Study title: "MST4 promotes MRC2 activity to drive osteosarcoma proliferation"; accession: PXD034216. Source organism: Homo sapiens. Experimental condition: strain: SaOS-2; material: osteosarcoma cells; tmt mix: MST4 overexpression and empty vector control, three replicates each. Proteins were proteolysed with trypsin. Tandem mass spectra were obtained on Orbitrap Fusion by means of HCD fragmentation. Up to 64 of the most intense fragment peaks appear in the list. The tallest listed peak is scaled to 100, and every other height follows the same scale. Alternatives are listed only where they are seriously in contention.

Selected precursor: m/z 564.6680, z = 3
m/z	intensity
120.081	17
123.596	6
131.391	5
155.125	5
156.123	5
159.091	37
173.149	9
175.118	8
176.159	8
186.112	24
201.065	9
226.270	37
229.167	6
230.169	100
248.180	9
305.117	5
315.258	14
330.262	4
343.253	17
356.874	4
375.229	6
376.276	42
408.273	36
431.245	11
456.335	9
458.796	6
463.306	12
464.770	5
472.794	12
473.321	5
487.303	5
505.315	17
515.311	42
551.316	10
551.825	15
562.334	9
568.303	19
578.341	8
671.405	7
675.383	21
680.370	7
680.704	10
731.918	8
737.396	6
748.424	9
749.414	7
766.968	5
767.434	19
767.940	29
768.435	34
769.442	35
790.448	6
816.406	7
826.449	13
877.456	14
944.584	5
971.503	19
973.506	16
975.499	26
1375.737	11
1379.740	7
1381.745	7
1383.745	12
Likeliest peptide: [+229.1629]-LK[+229.1629]DEWGEK[+229.1629]
Reliability: 99%
Not ruled out: n/a
Explained intensity: 36% | Backbone bonds with an ion: 6 of 7 | Protein: Cilia- and flagella-associated protein 298 (CFAP298, P57076) | Location: 75-82 | Order taken from the database: K2-D3
Ion assignments: 159.091 Imm-W, 230.169 intact tag, 315.258 a1, 343.253 b1, 376.276 y1, 408.273 b3^2, 472.794 b4^2, 487.303 y2-H2O, 505.315 y2, 562.334 y3, 675.383 y7^2, 748.424 y4, 877.456 y5, 944.584 b4